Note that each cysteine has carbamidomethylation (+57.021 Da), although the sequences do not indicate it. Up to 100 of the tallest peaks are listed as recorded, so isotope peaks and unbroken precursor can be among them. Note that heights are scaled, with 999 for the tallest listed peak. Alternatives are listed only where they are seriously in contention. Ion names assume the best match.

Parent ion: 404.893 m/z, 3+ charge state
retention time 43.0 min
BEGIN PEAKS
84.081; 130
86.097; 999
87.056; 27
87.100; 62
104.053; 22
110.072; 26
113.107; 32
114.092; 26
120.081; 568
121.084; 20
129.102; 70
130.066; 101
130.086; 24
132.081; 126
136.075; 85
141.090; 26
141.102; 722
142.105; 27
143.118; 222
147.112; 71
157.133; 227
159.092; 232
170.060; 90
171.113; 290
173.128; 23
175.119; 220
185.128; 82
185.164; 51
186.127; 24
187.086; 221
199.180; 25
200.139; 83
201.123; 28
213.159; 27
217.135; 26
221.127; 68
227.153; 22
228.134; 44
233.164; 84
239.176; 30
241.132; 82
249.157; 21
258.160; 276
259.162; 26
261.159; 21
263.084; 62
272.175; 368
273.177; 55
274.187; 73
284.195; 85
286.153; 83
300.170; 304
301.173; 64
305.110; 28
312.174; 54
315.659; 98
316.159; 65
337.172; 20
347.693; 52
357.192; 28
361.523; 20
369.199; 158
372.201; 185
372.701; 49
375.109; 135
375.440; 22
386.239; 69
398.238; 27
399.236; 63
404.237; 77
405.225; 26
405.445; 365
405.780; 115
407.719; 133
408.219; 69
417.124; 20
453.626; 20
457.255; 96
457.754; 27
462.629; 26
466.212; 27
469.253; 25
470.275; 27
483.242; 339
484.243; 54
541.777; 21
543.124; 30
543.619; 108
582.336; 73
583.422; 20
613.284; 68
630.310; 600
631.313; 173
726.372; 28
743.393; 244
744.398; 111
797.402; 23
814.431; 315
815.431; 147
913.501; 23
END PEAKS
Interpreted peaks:
175.119	y1 +R
312.174	y2 +H
369.199	y3 +G
483.242	y4 +N
630.310	y5 +F
315.659	y5 2+
743.393	y6 +I
372.201	y6 2+
814.431	y7 +A
407.719	y7 2+
913.501	y8 +V
457.255	y8 2+
300.170	b2 +LW
399.236	b3 +V
470.275	b4 +A
466.212	y4-NH3
613.284	y5-NH3
726.372	y6-NH3
797.402	y7-NH3
541.777	y9-NH3 2+
272.175	a2
143.118	int(VA-CO)
157.133	int(AI-CO)
171.113	int(VA)
185.128	int(AI)
233.164	int(IF-CO)
258.160	int(WV-CO)
261.159	int(IF)
284.195	int(VAI)
286.153	int(WV)
357.192	int(WVA)
86.097	immonium L/I
87.056	immonium N
110.072	immonium H
120.081	immonium F
159.092	immonium W
87.100	immonium L/I iso1
121.084	immonium F iso1
259.162	int(WV-CO) iso1
273.177	a2 iso1
301.173	b2 iso1
316.159	y5 2+ iso1
372.701	y6 2+ iso1
408.219	y7 2+ iso1
457.754	y8 2+ iso1
484.243	y4 iso1
631.313	y5 iso1
744.398	y6 iso1
815.431	y7 iso1
Candidate sequences:
1. LWVAIFNGHR, probability 0.99
Modifications: none | Intensity explained: 67% | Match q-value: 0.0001 | Protein match: Regucalcin (PSYICH_LOCUS5830, A0A9P0G9P1) | Protein positions: 250-259 | Protein's organism: Psylliodes chrysocephalus | Order taken from the database: L1-W2

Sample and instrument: The sample originates from Psylliodes chrysocephalus. Sample details: material: whole body, adult females (pool of 4). The sample was digested using trypsin. Instrument used: Q Exactive. Fragmentation used: HCD.